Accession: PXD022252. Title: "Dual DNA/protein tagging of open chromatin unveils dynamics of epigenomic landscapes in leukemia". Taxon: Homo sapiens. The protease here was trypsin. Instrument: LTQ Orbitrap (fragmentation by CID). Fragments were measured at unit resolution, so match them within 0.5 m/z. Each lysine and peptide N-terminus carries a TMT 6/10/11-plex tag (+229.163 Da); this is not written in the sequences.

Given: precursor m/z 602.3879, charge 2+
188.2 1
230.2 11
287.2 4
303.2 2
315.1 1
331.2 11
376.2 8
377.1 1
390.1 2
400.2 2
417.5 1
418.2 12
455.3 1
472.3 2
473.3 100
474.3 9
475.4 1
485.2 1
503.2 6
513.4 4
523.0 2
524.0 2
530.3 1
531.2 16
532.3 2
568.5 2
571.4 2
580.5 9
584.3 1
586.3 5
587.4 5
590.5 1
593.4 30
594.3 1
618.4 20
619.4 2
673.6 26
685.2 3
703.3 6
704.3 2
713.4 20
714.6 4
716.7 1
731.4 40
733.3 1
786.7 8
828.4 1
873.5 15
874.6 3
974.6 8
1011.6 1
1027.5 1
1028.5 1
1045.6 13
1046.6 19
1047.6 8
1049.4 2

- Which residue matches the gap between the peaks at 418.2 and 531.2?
  A difference of 113.0 is observed; it matches leucine or isoleucine (L/I), residue mass 113.1.

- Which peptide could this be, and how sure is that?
  TSISIPK
Conf.: 90%

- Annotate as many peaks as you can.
  y2 (473.3) | b5 (731.4) | prec-H2O++ (593.4) | y4 (673.6) | b4 (618.4) | b5-H2O (713.4) | b3 (531.2) | y6 (873.5) | b2 (418.2) | b1 (331.2) | y2 isotope (474.3) | y5 (786.7) | y1 (376.2) | a3 (503.2) | a5 (703.3) | y3 (586.3) | b3-H2O (513.4) | b5-H2O isotope (714.6) | y6 isotope (874.6) | a2 (390.1) | b2-H2O (400.2) | a1 (303.2) | b3 isotope (532.3) | b4 isotope (619.4) | y1 isotope (377.1) | b6 (828.4)

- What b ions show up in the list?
  b1, b2, b3, b4, b5 and b6.

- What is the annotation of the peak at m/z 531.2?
  The peak at m/z 531.2 belongs to b3, i.e. the first 3 residues (TSI), charge 1+.

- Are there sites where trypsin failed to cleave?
  None present.

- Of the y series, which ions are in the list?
  y1, y2, y3, y4, y5 and y6.